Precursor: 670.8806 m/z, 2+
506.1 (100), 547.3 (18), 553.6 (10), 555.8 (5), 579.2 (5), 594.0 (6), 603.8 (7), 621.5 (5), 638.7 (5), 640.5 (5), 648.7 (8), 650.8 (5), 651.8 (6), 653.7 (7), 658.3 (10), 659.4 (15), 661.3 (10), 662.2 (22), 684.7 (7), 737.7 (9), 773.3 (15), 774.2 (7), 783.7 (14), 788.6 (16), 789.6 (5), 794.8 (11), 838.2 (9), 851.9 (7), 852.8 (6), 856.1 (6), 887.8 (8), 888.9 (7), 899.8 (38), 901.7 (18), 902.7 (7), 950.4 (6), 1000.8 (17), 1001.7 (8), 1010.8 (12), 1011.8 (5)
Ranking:
1) LAGVVLLQGGEER | 0.99
PTMs: none
Formula: C58H101N17O19
Error: +0.5 ppm
Intensity explained: 31%
Cleavages seen: 5 of 12
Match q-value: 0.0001
Order not shown by the fragments: L1-A2, G3-V4, L7-Q8, G9-R13
Peaks accounted for:
547.3 y5
788.6 y7
901.7 y8
1000.8 y9
579.2 y11++
553.6 b6
794.8 b8
648.7 b7-H2O
638.7 a7
662.2 parent-H2O++
789.6 y7 M+1
902.7 y8 M+1
1001.7 y9 M+1

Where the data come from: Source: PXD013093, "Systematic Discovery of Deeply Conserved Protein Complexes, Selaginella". Taxonomy: Selaginella moellendorffii. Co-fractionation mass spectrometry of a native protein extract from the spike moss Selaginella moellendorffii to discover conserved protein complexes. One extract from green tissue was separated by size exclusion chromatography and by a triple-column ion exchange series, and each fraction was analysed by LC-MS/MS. Recorded for this sample: run type: fraction series; material: green tissue; extract: native protein extract, size exclusion chromatography; fraction: SEC fraction 26. Digested with trypsin. Spectra were acquired on Orbitrap Fusion Lumos. Expect fragment mass errors of up to 0.5 m/z.